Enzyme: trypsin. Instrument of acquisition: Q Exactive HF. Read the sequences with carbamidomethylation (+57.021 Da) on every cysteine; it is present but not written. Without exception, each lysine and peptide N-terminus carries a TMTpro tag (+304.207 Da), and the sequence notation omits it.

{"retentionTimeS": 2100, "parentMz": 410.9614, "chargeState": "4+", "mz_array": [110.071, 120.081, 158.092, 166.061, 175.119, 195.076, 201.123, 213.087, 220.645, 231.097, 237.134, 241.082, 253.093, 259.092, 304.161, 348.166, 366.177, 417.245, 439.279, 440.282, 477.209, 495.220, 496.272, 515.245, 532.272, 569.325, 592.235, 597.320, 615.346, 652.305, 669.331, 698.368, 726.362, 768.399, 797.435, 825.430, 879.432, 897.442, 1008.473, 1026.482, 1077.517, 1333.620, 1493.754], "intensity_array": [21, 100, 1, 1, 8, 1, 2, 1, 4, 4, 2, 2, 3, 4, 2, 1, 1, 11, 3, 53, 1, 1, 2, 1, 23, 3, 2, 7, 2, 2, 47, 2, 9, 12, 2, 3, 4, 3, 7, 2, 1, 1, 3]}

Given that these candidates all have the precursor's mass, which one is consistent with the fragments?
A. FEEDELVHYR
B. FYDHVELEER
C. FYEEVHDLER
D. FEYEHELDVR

C: FYEEVHDLER.

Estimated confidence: 99%
What each peak is:
* 175.119 = y1
* 304.161 = y2
* 417.245 = y3
* 532.272 = y4
* 669.331 = y5
* 768.399 = y6
* 897.442 = y7
* 1026.482 = y8
* 615.346 = b2
* 158.092 = y1-NH3
* 515.245 = y4-NH3
* 652.305 = y5-NH3
* 879.432 = y7-H2O
* 1008.473 = y8-H2O
* 231.097 = EE-CO internal
* 237.134 = VH internal
* 241.082 = EE-H2O internal
* 253.093 = HD internal
* 259.092 = EE internal
* 348.166 = EVH-H2O internal
* 366.177 = EVH internal
* 495.220 = EEVH internal
* 110.071 = imm. H
* 120.081 = imm. F